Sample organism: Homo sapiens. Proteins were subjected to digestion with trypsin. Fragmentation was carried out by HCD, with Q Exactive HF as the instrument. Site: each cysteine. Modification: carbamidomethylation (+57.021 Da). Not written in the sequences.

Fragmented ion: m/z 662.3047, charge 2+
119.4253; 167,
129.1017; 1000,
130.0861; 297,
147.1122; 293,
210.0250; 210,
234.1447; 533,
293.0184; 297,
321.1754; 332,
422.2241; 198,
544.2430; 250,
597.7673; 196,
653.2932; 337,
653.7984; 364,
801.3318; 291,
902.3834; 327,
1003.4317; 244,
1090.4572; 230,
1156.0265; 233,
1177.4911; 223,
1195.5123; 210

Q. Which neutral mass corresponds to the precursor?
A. 1322.595 Da [(m/z − 1.00728) × 2].

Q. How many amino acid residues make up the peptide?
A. The peptide is 11 residues long.

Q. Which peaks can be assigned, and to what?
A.
ion	m/z
y1 +K	147.1122
y2 +S	234.1447
y3 +S	321.1754
y4 +T	422.2241
b6	801.3318
b7 +T	902.3834
b8 +T	1003.4317
b9 +S	1090.4572
b10 +S	1177.4911
y1-H2O	129.1017
y1-NH3	130.0861
prec-H2O++	653.2932
prec-NH3++	653.7984

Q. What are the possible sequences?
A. EREEQETTSSK
Probability correct: 0.99